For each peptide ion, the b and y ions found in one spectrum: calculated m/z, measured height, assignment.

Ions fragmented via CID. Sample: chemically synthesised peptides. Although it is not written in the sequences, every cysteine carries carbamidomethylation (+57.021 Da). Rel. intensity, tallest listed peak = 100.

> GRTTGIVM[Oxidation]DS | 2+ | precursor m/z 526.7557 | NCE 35
214.130 | 2.0 "b2"
221.077 | 21.0 "y2"
315.178 | 4.0 "b3"
368.112 | 61.0 "y3"
416.225 | 27.0 "b4"
467.181 | 83.0 "y4"
473.247 | 6.0 "b5"
474.234 | 71.0 "b9++"
498.245 | 3.0 "y9++"
580.265 | 4.0 "y5"
586.331 | 100.0 "b6"
637.286 | 7.0 "y6"
685.399 | 90.0 "b7"
738.334 | 3.0 "y7"
832.435 | 52.0 "b8"
839.382 | 4.0 "y8"
947.461 | 1.0 "b9"

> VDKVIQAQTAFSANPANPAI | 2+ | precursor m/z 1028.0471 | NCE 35
300.192 | 15.0 "y3"
414.235 | 17.0 "y4"
442.266 | 8.0 "b4"
555.350 | 42.0 "b5"
582.325 | 73.0 "y6"
601.332 | 2.0 "b11++"
680.367 | 10.0 "b13++"
683.409 | 24.0 "b6"
696.367 | 34.0 "y7"
737.388 | 2.0 "b14++"
754.446 | 26.0 "b7"
767.405 | 10.0 "y8"
785.915 | 2.0 "b15++"
821.433 | 7.0 "b16++"
854.437 | 70.0 "y9"
878.455 | 65.0 "b17++"
882.504 | 43.0 "b8"
926.981 | 12.0 "b18++"
962.500 | 50.0 "b19++"
978.513 | 6.0 "y19++"
983.552 | 39.0 "b9"
1001.505 | 77.0 "y10"
1054.589 | 53.0 "b10"
1072.542 | 27.0 "y11"
1173.590 | 31.0 "y12"
1201.658 | 100.0 "b11"
1288.690 | 14.0 "b12"
1301.648 | 27.0 "y13"
1359.727 | 36.0 "b13"
1372.686 | 20.0 "y14"
1473.770 | 92.0 "b14"
1500.744 | 28.0 "y15"
1613.828 | 5.0 "y16"
1641.859 | 15.0 "b16"
1755.902 | 84.0 "b17"

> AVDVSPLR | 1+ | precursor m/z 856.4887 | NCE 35
385.256 | 4.0 "y3"
472.288 | 4.0 "y4"
571.356 | 100.0 "y5"
686.383 | 2.0 "y6"

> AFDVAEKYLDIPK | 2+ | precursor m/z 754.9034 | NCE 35
244.166 | 42.6 "y2"
334.140 | 26.6 "b3"
357.250 | 54.2 "y3"
374.716 | 2.1 "y6++"
433.208 | 6.4 "b4"
438.763 | 4.3 "y7++"
462.727 | 2.1 "b8++"
472.277 | 11.7 "y4"
503.284 | 2.1 "y8++"
504.245 | 6.4 "b5"
519.269 | 3.2 "b9++"
538.803 | 9.6 "y9++"
576.782 | 4.3 "b10++"
585.361 | 17.0 "y5"
588.337 | 37.2 "y10++"
633.288 | 41.5 "b6"
645.851 | 31.9 "y11++"
681.851 | 19.2 "b12++"
719.385 | 17.0 "y12++"
748.424 | 11.7 "y6"
761.383 | 3.2 "b7"
876.519 | 39.4 "y7"
924.446 | 20.2 "b8"
1005.562 | 34.0 "y8"
1037.530 | 19.2 "b9"
1076.599 | 54.2 "y9"
1152.557 | 100.0 "b10"
1175.667 | 7.4 "y10"
1265.641 | 85.1 "b11"
1290.694 | 8.5 "y11"
1362.694 | 4.3 "b12"

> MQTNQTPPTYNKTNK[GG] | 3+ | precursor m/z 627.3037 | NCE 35
260.106 | 8.0 "b2"
261.156 | 5.0 "y1"
361.154 | 3.0 "b3"
375.199 | 2.0 "y2"
441.227 | 3.0 "y6++"
475.197 | 2.0 "b4"
476.246 | 4.0 "y3"
491.751 | 3.0 "y7++"
540.278 | 6.0 "y8++"
588.804 | 100.0 "y9++"
603.255 | 13.0 "b5"
604.341 | 8.0 "y4"
639.328 | 9.0 "y10++"
703.357 | 3.0 "y11++"
704.303 | 22.0 "b6"
718.384 | 9.0 "y5"
753.356 | 2.0 "b13++"
760.379 | 10.0 "y12++"
801.356 | 23.0 "b7"
810.902 | 75.0 "y13++"
874.932 | 8.0 "y14++"
881.448 | 7.0 "y6"
982.495 | 3.0 "y7"
1079.548 | 6.0 "y8"
1176.601 | 4.0 "y9"

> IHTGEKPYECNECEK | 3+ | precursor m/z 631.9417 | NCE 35
251.150 | 17.0 "b2"
352.198 | 2.0 "b3"
436.186 | 1.0 "y3"
528.261 | 1.0 "b9++"
614.734 | 8.0 "y9++"
679.272 | 5.0 "y5"
771.814 | 27.0 "y12++"
822.337 | 100.0 "y13++"
839.302 | 3.0 "y6"
874.356 | 3.0 "b14++"
890.867 | 1.0 "y14++"
968.345 | 2.0 "y7"
1228.461 | 4.0 "y9"

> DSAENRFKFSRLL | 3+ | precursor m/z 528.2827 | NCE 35
201.147 | 12.2 "y3++"
203.066 | 6.1 "b2"
245.186 | 2.0 "y2"
318.197 | 4.1 "y5++"
382.245 | 4.1 "y6++"
401.287 | 4.1 "y3"
403.146 | 4.1 "b4"
455.779 | 8.2 "y7++"
488.319 | 28.6 "y4"
517.189 | 20.4 "b5"
533.830 | 4.1 "y8++"
548.265 | 12.2 "b9++"
590.851 | 53.1 "y9++"
591.781 | 55.1 "b10++"
635.388 | 93.9 "y5"
655.372 | 59.2 "y10++"
669.831 | 4.1 "b11++"
673.290 | 12.2 "b6"
690.891 | 100.0 "y11++"
726.373 | 12.2 "b12++"
734.407 | 14.3 "y12++"
763.482 | 8.2 "y6"
820.358 | 10.2 "b7"
910.551 | 2.0 "y7"
948.453 | 2.0 "b8"

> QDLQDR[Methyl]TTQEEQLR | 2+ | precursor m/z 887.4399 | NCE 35
416.262 | 6.0 "y3"
545.304 | 10.0 "y4"
587.812 | 44.0 "y9++"
645.326 | 2.0 "y10++"
674.347 | 2.0 "y5"
709.355 | 1.0 "y11++"
743.842 | 3.0 "b12++"
765.897 | 100.0 "y12++"
770.379 | 2.0 "b6"
800.384 | 2.0 "b13++"
802.405 | 3.0 "y6"
823.411 | 5.0 "y13++"
871.427 | 2.0 "b7"
903.453 | 4.0 "y7"
972.474 | 2.0 "b8"
1004.501 | 6.0 "y8"
1100.533 | 2.0 "b9"
1174.617 | 4.0 "y9"
1229.576 | 7.0 "b10"
1358.618 | 3.0 "b11"
1486.677 | 2.0 "b12"
1599.761 | 2.0 "b13"

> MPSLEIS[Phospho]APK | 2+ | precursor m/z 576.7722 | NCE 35
229.101 | 6.0 "b2"
244.166 | 6.0 "y2"
298.146 | 2.0 "y5++"
315.203 | 5.0 "y3"
316.133 | 5.0 "b3"
362.667 | 1.0 "y6++"
429.217 | 7.0 "b4"
462.726 | 39.0 "y8++"
482.201 | 100.0 "y4"
511.252 | 25.0 "y9++"
558.259 | 47.0 "b5"
595.285 | 3.0 "y5"
671.343 | 9.0 "b6"
724.328 | 4.0 "y6"
837.412 | 4.0 "y7"
838.342 | 3.0 "b7"
909.379 | 4.0 "b8"
924.444 | 14.0 "y8"
1006.432 | 2.0 "b9"
1021.497 | 7.0 "y9"

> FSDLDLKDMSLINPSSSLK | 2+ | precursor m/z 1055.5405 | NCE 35
347.229 | 4.0 "y3"
350.135 | 5.0 "b3"
434.261 | 7.0 "y4"
463.219 | 4.0 "b4"
521.293 | 4.0 "y5"
523.298 | 1.0 "y10++"
533.250 | 6.0 "b9++"
576.766 | 2.0 "b10++"
578.246 | 19.0 "b5"
588.818 | 1.0 "y11++"
618.346 | 70.0 "y6"
646.332 | 7.0 "y12++"
689.850 | 5.0 "b12++"
691.330 | 20.0 "b6"
710.379 | 5.0 "y13++"
732.389 | 90.0 "y7"
766.921 | 29.0 "y14++"
795.398 | 1.0 "b14++"
819.425 | 10.0 "b7"
824.435 | 7.0 "y15++"
838.914 | 2.0 "b15++"
845.473 | 42.0 "y8"
880.977 | 40.0 "y16++"
882.430 | 7.0 "b16++"
925.946 | 2.0 "b17++"
934.452 | 29.0 "b8"
938.490 | 17.0 "y17++"
958.557 | 32.0 "y9"
982.488 | 14.0 "b18++"
1045.589 | 42.0 "y10"
1065.492 | 11.0 "b9"
1152.524 | 17.0 "b10"
1176.629 | 50.0 "y11"
1265.608 | 19.0 "b11"
1291.656 | 100.0 "y12"
1378.692 | 49.0 "b12"
1419.751 | 44.0 "y13"
1492.735 | 38.0 "b13"
1532.835 | 32.0 "y14"
1647.862 | 8.0 "y15"
1676.820 | 2.0 "b15"
1763.852 | 2.0 "b16"
1963.968 | 2.0 "b18"